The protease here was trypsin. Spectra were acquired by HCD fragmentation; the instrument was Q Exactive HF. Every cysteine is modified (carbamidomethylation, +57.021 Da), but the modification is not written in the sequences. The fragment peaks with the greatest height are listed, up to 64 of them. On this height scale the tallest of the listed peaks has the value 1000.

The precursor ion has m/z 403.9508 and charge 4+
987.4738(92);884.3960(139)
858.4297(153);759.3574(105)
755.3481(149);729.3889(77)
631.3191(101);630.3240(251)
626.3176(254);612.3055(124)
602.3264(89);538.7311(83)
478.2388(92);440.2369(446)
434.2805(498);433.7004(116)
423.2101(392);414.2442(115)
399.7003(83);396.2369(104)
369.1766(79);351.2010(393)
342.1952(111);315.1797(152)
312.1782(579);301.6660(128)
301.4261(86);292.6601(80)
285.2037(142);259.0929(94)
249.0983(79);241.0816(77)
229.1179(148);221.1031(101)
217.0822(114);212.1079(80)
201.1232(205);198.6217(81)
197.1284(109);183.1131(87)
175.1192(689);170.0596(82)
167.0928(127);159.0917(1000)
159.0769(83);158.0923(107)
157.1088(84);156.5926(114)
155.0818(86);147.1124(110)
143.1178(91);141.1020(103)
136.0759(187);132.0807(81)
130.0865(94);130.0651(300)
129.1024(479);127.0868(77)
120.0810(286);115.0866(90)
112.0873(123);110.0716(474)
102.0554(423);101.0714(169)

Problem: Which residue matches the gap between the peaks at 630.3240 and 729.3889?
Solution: The residue matching the gap of 99.0649 is valine (V), residue mass 99.0684.

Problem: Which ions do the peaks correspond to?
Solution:
m/z 101.0714: immonium Q
m/z 102.0554: immonium E
m/z 110.0716: immonium H
m/z 112.0873: immonium R-NH3
m/z 156.5926: y2 2+
m/z 157.1088: y1-H2O
m/z 158.0923: y1-NH3
m/z 159.0917: immonium W
m/z 175.1192: y1
m/z 198.6217: b3-H2O 2+
m/z 201.1232: int EV-CO
m/z 212.1079: y3-NH3 2+
m/z 217.0822: int ES
m/z 229.1179: int EV
m/z 241.0816: int EE-H2O
m/z 259.0929: int EE
m/z 285.2037: b2
m/z 312.1782: y2
m/z 369.1766: y5-H2O 2+
m/z 396.2369: b3-H2O
m/z 414.2442: b3
m/z 423.2101: y3-NH3
m/z 433.7004: y6-H2O 2+
m/z 440.2369: y3
m/z 602.3264: a5
m/z 612.3055: b5-H2O
m/z 626.3176: y4
m/z 630.3240: b5
m/z 729.3889: b6
m/z 858.4297: b7
m/z 884.3960: y6
m/z 987.4738: b8

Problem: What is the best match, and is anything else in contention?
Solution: RKESEVEEWQHR
Certainty: very strong

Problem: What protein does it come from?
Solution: Ezrin (EZR, F7BPT4), residues 515 to 526.

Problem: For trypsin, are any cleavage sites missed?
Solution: The peptide has 2, after R1 and K2.

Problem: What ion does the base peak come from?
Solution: The signal at m/z 159.0917 is annotated immonium W: the immonium ion of tryptophan.